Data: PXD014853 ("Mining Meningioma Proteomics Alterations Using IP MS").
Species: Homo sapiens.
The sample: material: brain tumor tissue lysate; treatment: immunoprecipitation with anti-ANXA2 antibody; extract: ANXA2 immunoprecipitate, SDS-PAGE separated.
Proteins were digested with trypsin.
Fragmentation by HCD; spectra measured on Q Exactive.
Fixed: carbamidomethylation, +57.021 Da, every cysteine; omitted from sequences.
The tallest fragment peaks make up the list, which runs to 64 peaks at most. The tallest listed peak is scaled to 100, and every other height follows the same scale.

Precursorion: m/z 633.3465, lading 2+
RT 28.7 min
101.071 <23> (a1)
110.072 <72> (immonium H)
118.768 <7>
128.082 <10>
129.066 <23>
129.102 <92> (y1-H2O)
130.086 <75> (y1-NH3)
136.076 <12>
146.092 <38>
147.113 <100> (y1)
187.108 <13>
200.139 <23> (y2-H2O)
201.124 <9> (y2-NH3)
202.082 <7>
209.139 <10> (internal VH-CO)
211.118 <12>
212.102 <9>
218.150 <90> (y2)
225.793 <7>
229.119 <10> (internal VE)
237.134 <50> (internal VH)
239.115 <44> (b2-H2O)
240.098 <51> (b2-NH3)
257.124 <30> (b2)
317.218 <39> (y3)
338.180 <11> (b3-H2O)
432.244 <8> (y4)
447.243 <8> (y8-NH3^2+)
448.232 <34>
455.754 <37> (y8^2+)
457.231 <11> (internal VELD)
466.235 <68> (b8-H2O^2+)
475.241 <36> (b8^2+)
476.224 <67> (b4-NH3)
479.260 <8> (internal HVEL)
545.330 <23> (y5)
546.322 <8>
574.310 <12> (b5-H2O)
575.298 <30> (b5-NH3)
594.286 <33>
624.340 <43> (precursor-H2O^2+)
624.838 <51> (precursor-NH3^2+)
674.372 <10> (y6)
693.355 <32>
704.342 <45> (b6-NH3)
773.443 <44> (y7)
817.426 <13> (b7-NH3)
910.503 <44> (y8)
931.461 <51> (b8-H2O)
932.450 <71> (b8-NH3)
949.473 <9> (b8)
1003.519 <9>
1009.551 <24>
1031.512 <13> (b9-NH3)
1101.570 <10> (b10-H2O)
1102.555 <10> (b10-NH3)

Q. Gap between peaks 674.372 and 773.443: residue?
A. Observed 99.071, residue mass 99.068, matched to valine (V).

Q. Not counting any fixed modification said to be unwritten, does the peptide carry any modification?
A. No, nothing to report.

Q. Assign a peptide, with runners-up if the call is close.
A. QQVHVELDVAK
Confidence: 99%

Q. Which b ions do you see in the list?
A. b2 and b8.